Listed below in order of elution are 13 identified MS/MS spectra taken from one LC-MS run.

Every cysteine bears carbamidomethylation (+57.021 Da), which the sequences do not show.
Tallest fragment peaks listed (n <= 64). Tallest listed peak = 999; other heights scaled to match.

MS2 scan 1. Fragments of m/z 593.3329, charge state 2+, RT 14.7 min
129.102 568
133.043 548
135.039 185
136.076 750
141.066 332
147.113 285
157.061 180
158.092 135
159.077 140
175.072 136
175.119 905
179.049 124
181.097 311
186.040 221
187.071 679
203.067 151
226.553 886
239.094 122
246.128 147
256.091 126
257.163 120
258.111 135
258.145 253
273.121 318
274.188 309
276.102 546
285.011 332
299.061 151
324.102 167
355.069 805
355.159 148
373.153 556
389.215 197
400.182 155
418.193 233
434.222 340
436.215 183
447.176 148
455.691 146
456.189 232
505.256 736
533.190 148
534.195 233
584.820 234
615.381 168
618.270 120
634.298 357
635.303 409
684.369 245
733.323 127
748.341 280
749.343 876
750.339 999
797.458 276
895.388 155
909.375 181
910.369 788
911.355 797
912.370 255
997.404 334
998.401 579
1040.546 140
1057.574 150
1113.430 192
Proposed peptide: KGQQEIINQK
Probability: 0.90
Formula: C50H88N16O17 | Calculated monoisotopic mass: 1184.6513 Da | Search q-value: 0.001
Annotation: 129.102 (y1-18), 147.113 (y1), 797.458 (b7), 258.145 (y2-17), 684.369 (b6), 584.820 (precursor-17^2), 389.215 (y3), 615.381 (y5), 1057.574 (y9), 1040.546 (y9-17), 257.163 (y2-18)

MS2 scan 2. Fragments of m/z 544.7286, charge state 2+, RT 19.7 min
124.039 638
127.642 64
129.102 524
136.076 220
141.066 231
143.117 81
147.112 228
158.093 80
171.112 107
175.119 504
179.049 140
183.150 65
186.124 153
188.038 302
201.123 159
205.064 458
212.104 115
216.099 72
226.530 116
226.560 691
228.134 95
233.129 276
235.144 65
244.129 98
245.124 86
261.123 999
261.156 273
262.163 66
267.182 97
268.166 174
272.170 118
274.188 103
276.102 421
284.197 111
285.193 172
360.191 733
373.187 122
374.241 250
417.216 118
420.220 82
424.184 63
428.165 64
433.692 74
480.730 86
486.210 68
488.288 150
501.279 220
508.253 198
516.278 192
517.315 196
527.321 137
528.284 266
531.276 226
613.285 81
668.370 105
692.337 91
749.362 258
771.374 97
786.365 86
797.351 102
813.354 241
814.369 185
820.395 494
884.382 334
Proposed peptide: GM[+15.9949]AGTM[+15.9949]GFER
Probability: 0.90
Formula: C43H69N13O16S2 | Calculated monoisotopic mass: 1087.4427 Da | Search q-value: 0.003
Annotation: 175.119 (y1), 820.395 (y8-64), 205.064 (b2), 276.102 (b3), 884.382 (y8), 749.362 (y7-64), 813.354 (y7), 141.066 (b2-64), 508.253 (y4), 212.104 (b3-64), 692.337 (y6-64), 158.093 (y1-17), 433.692 (y8-18^2)

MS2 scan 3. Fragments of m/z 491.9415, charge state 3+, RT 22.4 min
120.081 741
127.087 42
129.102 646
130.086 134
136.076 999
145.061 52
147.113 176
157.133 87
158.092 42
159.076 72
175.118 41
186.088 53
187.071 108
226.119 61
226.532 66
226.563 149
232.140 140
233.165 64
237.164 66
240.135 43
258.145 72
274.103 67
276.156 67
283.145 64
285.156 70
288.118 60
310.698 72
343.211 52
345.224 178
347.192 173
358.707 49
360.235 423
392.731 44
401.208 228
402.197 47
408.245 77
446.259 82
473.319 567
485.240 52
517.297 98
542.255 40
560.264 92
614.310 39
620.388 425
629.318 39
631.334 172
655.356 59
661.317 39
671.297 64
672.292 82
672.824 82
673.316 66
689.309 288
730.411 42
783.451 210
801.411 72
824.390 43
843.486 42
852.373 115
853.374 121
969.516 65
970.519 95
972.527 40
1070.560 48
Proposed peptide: MNKKELVNAVAEK
Probability: 0.90
Formula: C63H112N18O20S | Calculated monoisotopic mass: 1472.8021 Da | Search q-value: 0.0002
Annotation: 129.102 (y1-18), 147.113 (y1), 347.192 (y3), 130.086 (y1-17), 517.297 (y5), 446.259 (y4), 258.145 (y2-18), 276.156 (y2), 655.356 (b12-18^2), 843.486 (b7), 730.411 (y7), 972.527 (y9), 614.310 (y6-17)

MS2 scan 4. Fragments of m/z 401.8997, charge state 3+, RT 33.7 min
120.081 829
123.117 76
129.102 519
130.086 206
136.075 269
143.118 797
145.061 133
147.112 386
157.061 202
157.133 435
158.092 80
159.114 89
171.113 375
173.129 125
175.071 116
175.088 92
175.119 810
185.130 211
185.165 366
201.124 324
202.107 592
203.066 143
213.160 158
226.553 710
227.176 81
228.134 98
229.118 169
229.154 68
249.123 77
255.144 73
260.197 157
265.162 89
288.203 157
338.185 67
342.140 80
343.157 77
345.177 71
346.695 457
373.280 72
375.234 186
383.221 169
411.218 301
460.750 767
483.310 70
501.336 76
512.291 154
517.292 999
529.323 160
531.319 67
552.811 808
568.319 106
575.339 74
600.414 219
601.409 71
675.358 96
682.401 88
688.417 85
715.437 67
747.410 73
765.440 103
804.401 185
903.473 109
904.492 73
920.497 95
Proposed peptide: VAIVEYPTRR
Probability: 0.99
Formula: C54H90N16O15 | Calculated monoisotopic mass: 1202.6772 Da | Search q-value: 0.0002
Annotation: 517.292 (y8^2), 175.119 (y1), 552.811 (y9^2), 143.118 (a2), 460.750 (y7^2), 346.695 (y5^2), 157.133 (int(AI-28)), 171.113 (b2), 185.165 (int(IV-28)), 201.124 (int(VE-28)), 411.218 (y6^2), 136.075 (imm. Y), 185.130 (int(AI)), 804.401 (y6-17), 229.118 (int(VE)), 529.323 (y4), 213.160 (int(IV)), 512.291 (y4-17), 903.473 (y7-17), 920.497 (y7), 265.162 (y4^2), 158.092 (y1-17), 338.185 (y5-17^2)

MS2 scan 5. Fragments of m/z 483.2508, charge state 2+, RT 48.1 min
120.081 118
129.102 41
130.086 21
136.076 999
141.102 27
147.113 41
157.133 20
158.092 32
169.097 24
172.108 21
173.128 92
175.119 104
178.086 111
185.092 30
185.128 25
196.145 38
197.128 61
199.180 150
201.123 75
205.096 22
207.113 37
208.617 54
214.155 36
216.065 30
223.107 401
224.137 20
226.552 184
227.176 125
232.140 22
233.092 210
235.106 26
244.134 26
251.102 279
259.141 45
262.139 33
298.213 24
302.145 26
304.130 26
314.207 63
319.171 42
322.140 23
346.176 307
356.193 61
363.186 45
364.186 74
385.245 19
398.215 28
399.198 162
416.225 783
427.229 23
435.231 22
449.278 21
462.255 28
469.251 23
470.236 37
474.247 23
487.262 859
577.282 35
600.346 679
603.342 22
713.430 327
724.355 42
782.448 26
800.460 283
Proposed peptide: QIFDVTDK
Probability: 0.90
Formula: C43H68N10O15 | Calculated monoisotopic mass: 964.4866 Da | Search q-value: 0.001
Annotation: 120.081 (imm. F), 363.186 (y3), 724.355 (y6), 147.113 (y1), 129.102 (y1-18), 214.155 (a2), 577.282 (y5), 262.139 (y2), 462.255 (y4), 474.247 (precursor-18^2), 130.086 (y1-17), 224.137 (b2-18)
Another precursor seems to contribute: YSLLAPSGR, charge 2, m/z 482.27; its peaks: 175.119 (y1), 232.140 (y2), 251.102 (b2), 319.171 (y3), 364.186 (b3), 416.225 (y4), 487.262 (y5), 600.346 (y6), 713.430 (y7), 800.460 (y8)

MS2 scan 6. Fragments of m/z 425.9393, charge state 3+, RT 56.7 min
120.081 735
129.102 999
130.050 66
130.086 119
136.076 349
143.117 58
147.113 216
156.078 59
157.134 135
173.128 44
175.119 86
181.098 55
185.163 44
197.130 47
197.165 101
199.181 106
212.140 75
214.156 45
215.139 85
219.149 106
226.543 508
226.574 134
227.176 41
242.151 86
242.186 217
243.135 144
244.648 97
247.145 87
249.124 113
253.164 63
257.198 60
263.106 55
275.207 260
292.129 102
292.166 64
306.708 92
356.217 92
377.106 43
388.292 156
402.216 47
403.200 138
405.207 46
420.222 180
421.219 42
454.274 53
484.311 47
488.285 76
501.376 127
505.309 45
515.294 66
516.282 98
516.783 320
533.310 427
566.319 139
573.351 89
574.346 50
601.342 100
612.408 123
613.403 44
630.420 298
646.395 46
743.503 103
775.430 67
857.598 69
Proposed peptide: KYQILELLKK
Probability: 0.99
Formula: C61H106N14O15 | Calculated monoisotopic mass: 1274.7962 Da | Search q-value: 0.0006
Annotation: 129.102 (y1-18), 533.310 (b4), 136.076 (imm. Y), 630.420 (y5), 275.207 (y2), 147.113 (y1), 420.222 (b3), 388.292 (y3), 403.200 (b3-17), 501.376 (y4), 612.408 (y5-18), 130.086 (y1-17), 743.503 (y6), 516.282 (b4-17), 306.708 (y5-18^2), 356.217 (int(ILE)), 775.430 (b6), 515.294 (b4-18), 292.166 (b2), 257.198 (y2-18), 484.311 (y8-17^2), 402.216 (b3-18), 646.395 (b5), 613.403 (y5-17)

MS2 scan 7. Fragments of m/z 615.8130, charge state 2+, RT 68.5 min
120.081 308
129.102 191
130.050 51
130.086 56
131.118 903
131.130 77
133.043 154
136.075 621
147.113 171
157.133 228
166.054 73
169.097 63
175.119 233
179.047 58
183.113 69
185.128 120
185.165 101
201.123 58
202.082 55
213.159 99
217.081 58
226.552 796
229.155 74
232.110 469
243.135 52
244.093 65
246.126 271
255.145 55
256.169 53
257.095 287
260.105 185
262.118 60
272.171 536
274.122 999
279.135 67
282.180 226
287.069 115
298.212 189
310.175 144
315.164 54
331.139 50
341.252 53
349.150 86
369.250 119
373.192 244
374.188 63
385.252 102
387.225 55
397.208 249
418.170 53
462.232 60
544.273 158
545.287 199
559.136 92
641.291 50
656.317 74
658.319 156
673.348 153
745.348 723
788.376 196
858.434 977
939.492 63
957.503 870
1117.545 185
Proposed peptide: LCVLSNFSYK
Probability: 0.99
Formula: C56H87N13O16S | Calculated monoisotopic mass: 1229.6114 Da | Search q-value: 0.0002
Annotation: 274.122 (b2), 858.434 (y7), 957.503 (y8), 745.348 (y6), 136.075 (imm. Y), 232.110 (int(CV-28)), 120.081 (imm. F), 246.126 (a2), 397.208 (y3), 373.192 (b3), 129.102 (y1-18), 260.105 (int(CV)), 147.113 (y1), 544.273 (y4), 658.319 (y5), 133.043 (imm. C(cam)), 310.175 (y2), 185.165 (int(VL-28)), 213.159 (int(VL)), 349.150 (int(SNF)), 183.113 (int(LS-18)), 939.492 (y8-18), 462.232 (int(LSNF)), 262.118 (int(NF)), 201.123 (int(LS)), 130.086 (y1-17), 202.082 (int(SN)), 315.164 (int(LSN)), 331.139 (int(SNF-18)), 641.291 (y5-17)

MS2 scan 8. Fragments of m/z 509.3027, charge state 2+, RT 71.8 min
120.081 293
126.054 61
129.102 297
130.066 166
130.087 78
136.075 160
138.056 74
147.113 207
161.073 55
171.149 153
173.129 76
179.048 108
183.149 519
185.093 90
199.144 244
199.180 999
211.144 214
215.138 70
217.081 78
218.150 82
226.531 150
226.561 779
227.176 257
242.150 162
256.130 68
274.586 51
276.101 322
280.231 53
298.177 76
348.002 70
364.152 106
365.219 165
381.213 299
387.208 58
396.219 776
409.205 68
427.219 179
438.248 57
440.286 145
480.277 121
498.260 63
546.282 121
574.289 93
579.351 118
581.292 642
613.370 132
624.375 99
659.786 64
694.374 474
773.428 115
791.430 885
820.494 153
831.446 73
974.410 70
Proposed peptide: LIPLSEFAK
Probability: 0.99
Formula: C49H80N10O13 | Calculated monoisotopic mass: 1016.5906 Da | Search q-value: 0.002
Annotation: 199.180 (a2), 791.430 (y7), 396.219 (y7^2), 581.292 (y5), 183.149 (int(IP-28)), 694.374 (y6), 129.102 (y1-18), 120.081 (imm. F), 227.176 (b2), 211.144 (int(IP)), 147.113 (y1), 427.219 (int(PLSE)), 365.219 (y3), 364.152 (int(SEF)), 574.289 (int(PLSEF)), 218.150 (y2), 217.081 (int(SE)), 130.087 (y1-17), 298.177 (int(PLS))

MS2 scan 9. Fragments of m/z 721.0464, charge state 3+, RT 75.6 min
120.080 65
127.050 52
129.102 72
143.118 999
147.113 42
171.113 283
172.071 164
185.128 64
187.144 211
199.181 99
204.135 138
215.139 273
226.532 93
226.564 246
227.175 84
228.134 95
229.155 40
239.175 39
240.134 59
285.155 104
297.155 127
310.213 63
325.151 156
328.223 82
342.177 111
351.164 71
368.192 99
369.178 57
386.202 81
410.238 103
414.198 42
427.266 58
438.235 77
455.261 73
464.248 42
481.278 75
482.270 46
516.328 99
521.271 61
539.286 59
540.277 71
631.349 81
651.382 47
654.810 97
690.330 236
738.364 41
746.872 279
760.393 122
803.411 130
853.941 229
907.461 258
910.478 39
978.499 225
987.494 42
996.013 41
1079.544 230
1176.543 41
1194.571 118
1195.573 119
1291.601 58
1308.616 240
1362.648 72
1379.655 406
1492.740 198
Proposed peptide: GIGNLTIIANDTAFEDRGVGK
Probability: 0.99
Formula: C93H153N27O32 | Calculated monoisotopic mass: 2160.1175 Da | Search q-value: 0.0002
Annotation: 143.118 (a2), 1379.655 (y13), 171.113 (b2), 746.872 (y14^2), 215.139 (int(LT)), 907.461 (y8), 1308.616 (y12), 690.330 (y13^2), 1079.544 (y10), 853.941 (y16^2), 978.499 (y9), 187.144 (int(LT-28)), 1492.740 (y14), 172.071 (int(GN)), 325.151 (b4-17), 204.135 (y2), 803.411 (y15^2), 760.393 (y7), 1195.573 (y11+i), 1194.571 (y11), 342.177 (b4), 285.155 (int(IGN)), 199.181 (int(II-28)), 516.328 (y5), 654.810 (y12^2), 228.134 (b3), 227.175 (int(II)), 328.223 (int(LTI)), 386.202 (int(GNLT)), 631.349 (y6), 438.235 (b5-17), 455.261 (b5), 129.102 (y1-18), 540.277 (y10^2), 120.080 (imm. F), 185.128 (int(IA)), 310.213 (int(LTI-18)), 539.286 (b6-17), 1291.601 (y12-17), 427.266 (a5), 651.382 (b7-18), 147.113 (y1), 414.198 (int(IAND)), 987.494 (y19-17^2), 738.364 (y14-17^2), 996.013 (y19^2), 910.478 (y17^2)

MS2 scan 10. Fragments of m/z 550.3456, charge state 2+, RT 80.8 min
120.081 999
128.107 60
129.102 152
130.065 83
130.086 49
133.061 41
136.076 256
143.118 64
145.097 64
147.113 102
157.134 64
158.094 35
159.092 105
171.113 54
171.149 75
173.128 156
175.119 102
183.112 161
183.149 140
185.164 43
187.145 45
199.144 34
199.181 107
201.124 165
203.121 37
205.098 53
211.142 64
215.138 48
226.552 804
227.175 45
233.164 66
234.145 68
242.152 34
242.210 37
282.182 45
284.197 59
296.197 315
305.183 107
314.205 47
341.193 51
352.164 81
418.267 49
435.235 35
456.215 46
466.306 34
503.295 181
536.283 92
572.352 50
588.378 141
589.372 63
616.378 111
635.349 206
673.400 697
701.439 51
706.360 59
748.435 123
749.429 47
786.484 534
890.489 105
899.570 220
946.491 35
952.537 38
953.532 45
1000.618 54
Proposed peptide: VTILGLGTIGR
Probability: 0.99
Formula: C49H90N14O14 | Calculated monoisotopic mass: 1098.6761 Da | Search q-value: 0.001
Annotation: 673.400 (y7), 786.484 (y8), 296.197 (b3-18), 899.570 (y9), 503.295 (y5), 201.124 (b2), 183.112 (b2-18), 173.128 (a2), 616.378 (y6), 175.119 (y1), 284.197 (int(ILG)), 1000.618 (y10), 314.205 (b3), 158.094 (y1-17), 466.306 (b5-18)

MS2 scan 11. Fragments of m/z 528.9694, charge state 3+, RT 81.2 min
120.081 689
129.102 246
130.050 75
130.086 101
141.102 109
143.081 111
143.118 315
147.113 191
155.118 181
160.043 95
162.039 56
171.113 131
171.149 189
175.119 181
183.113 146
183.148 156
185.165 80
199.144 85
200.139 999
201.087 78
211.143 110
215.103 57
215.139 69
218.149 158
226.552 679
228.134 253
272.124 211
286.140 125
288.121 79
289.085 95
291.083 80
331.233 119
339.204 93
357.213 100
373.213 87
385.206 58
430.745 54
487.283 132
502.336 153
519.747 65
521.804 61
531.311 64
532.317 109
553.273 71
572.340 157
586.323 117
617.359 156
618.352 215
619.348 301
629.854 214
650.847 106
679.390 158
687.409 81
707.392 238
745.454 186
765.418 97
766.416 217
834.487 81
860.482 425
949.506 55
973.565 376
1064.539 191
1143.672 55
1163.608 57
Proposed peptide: NIVDGIIDKDLTLR
Probability: 0.99
Formula: C69H121N19O23 | Calculated monoisotopic mass: 1583.8883 Da | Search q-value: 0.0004
Annotation: 200.139 (a2), 860.482 (y7), 973.565 (y8), 228.134 (b2), 629.854 (y11^2), 272.124 (int(VDG)), 745.454 (y6), 175.119 (y1), 679.390 (y12^2), 572.340 (y10^2), 617.359 (y5), 502.336 (y4), 487.283 (y8^2), 286.140 (int(DGI)), 357.213 (int(IDK)), 385.206 (int(IVDG)), 1143.672 (y10), 430.745 (y7^2)

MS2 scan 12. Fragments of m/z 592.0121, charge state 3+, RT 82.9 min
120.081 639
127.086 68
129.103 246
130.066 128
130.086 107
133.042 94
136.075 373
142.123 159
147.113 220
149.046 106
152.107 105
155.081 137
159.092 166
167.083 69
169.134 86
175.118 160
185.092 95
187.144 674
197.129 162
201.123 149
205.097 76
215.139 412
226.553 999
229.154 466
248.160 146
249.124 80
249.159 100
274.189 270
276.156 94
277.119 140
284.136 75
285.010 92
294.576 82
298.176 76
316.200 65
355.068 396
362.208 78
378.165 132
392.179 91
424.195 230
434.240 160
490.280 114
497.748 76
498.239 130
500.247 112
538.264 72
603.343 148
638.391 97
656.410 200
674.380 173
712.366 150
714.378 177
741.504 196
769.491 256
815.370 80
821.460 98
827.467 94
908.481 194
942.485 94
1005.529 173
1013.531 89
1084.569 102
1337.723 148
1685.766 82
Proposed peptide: RVLLSSIPSFAITDVR
Probability: 0.99
Formula: C80H136N22O23 | Calculated monoisotopic mass: 1773.0149 Da | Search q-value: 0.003
Annotation: 120.081 (b2-17^2), 274.189 (y2), 769.491 (b7), 656.410 (b6), 908.481 (y8), 674.380 (y6), 1005.529 (y9), 175.118 (y1), 603.343 (y5), 638.391 (b6-18), 298.176 (int(SIP))

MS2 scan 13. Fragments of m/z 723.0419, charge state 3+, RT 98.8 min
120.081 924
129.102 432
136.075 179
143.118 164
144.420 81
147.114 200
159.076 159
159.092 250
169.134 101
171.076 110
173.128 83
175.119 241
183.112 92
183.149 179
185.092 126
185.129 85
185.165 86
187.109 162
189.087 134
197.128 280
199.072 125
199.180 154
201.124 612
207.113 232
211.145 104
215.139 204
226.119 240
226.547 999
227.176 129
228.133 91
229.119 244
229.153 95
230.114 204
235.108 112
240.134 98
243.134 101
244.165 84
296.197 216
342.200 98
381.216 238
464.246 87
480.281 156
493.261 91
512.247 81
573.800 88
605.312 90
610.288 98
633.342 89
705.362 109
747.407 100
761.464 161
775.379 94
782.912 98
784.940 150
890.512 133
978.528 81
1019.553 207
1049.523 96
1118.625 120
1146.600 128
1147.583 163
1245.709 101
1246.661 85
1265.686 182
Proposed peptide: DLLNM[+15.9949]ADIFVEEPFKITR
Probability: 0.99
Formula: C98H155N23O30S | Calculated monoisotopic mass: 2166.1031 Da | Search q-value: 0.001
Annotation: 120.081 (imm. F), 201.124 (a2), 229.119 (b2), 175.119 (y1), 1019.553 (y8), 1265.686 (y10), 761.464 (y6), 890.512 (y7), 1118.625 (y9), 747.407 (y12^2), 782.912 (y13^2), 342.200 (b3), 633.342 (y10^2)

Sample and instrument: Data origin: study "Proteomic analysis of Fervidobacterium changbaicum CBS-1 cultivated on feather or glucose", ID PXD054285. The biological source of the sample is Fervidobacterium changbaicum. The sample: strain: CBS-1; genome: CP026721. The protease used was trypsin. Measurements were performed with Orbitrap Exploris 480 as the instrument.